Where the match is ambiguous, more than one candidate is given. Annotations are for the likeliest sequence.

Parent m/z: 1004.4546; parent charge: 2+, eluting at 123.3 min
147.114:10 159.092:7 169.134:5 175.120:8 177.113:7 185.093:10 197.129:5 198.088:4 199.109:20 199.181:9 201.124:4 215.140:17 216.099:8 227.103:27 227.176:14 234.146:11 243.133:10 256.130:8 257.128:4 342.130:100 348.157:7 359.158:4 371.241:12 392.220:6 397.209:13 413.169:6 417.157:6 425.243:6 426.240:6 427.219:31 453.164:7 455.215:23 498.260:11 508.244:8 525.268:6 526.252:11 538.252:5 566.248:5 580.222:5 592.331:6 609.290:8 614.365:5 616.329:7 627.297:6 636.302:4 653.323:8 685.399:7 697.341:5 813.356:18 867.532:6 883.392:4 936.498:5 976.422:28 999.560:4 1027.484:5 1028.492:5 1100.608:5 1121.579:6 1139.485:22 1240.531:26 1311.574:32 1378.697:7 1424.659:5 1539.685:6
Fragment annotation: internal PED at 342.130; y10+ at 1311.574; y7+ at 976.422; y9+ at 1240.531; internal PEDI at 455.215; y8+ at 1139.485; y6+ at 813.356; a2+ at 215.140; y3+ at 397.209; internal PEDIA at 526.252; y2+ at 234.146; b2+ at 243.133; y1+ at 147.114; y5+ at 653.323; y4-NH3+ at 508.244; internal C[+57.0215]QQ at 417.157; internal PEDIAT at 627.297; y4+ at 525.268; y12+ at 1539.685; y11+ at 1424.659; b5-H2O+ at 566.248; b6+ at 697.341; internal YC[+57.0215]QQ at 580.222; y5-NH3+ at 636.302; y14++ at 883.392
Best candidate: LEPEDIATYYC[+57.0215]QQYSK - very strong, 99%
Modifications: carbamidomethylation on C11
Monoisotopic mass: 2006.8932 Da
Intensity explained: 55%
Bonds covered: 13 of 15
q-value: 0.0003
Order not fixed by the main ion series: L1-E2, P3-E4

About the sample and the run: The proteins underwent trypsin digestion. Mass spectrometer Q Exactive HF, fragmentation HCD.